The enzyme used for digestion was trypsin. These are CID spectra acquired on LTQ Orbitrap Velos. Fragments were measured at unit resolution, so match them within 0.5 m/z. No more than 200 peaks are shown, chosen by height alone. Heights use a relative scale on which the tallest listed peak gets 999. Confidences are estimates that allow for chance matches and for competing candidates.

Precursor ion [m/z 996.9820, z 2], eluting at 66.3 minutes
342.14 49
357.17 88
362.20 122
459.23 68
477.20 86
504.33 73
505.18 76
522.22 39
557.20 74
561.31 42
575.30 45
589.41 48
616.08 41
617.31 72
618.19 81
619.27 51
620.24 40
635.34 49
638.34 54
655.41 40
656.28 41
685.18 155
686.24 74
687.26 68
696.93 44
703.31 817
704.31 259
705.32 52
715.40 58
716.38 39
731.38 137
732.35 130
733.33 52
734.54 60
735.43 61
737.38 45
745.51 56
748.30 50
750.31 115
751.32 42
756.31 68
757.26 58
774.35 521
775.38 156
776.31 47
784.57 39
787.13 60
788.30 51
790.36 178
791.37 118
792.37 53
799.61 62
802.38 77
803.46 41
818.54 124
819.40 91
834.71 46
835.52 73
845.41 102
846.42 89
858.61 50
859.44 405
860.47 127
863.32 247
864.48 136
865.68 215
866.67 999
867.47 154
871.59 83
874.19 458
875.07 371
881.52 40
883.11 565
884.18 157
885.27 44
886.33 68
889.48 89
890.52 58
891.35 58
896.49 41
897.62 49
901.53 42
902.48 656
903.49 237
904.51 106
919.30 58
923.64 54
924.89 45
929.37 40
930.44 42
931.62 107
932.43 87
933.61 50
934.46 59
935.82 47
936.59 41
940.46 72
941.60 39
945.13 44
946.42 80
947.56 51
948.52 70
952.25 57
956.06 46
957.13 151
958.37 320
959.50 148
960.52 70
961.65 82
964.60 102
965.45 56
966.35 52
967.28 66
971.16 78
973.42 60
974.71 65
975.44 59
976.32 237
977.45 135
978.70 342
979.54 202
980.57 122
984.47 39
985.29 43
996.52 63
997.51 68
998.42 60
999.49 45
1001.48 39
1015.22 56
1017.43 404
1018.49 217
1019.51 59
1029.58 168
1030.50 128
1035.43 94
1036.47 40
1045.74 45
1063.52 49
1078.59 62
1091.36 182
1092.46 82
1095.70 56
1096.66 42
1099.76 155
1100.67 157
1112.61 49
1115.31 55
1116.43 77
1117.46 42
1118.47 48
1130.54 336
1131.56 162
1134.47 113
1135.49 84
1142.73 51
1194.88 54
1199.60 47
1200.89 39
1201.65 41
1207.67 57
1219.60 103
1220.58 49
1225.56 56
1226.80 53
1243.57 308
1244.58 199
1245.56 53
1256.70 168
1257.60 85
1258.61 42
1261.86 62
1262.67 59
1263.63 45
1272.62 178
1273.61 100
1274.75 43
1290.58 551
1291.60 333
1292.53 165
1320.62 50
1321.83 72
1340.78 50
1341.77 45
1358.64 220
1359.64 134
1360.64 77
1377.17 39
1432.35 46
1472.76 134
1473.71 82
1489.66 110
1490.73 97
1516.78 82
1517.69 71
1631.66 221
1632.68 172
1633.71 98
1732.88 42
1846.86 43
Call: LDQFMDLIDKAPEDSQK, probability 99%
Modifications: none
Elemental formula: C86H137N21O31S
Mass error: -0.8 ppm
Matched intensity: 43%
Stretches of unproven order: L1-D2, P12-E13, S15-Q16
Interpreted peaks:
- 362.20: y3
- 477.20: y4
- 703.31: y6
- 774.35: y7
- 902.48: y8
- 1017.43: y9
- 1130.54: y10
- 1243.57: y11
- 1358.64: y12
- 1489.66: y13
- 883.11: y15 2+
- 357.17: b3
- 504.33: b4
- 635.34: b5
- 750.31: b6
- 863.32: b7
- 976.32: b8
- 1091.36: b9
- 1219.60: b10
- 1290.58: b11
- 1516.78: b13
- 1631.66: b14
- 1846.86: b16
- 756.31: y7-H2O
- 1112.61: y10-H2O
- 1225.56: y11-H2O
- 617.31: b5-H2O
- 618.19: b5-NH3
- 845.41: b7-H2O
- 958.37: b8-H2O
- 1272.62: b11-H2O
- 704.31: y6 isotope
- 751.32: b6 isotope
- 775.38: y7 isotope
- 864.48: b7 isotope
- 903.49: y8 isotope
- 959.50: b8-H2O isotope
- 977.45: b8 isotope
- 1018.49: y9 isotope
- 1092.46: b9 isotope
- 1131.56: y10 isotope
- 1220.58: b10 isotope
- 1244.58: y11 isotope
- 1291.60: b11 isotope
- 1359.64: y12 isotope
- 1490.73: y13 isotope
- 1517.69: b13 isotope
- 1632.68: b14 isotope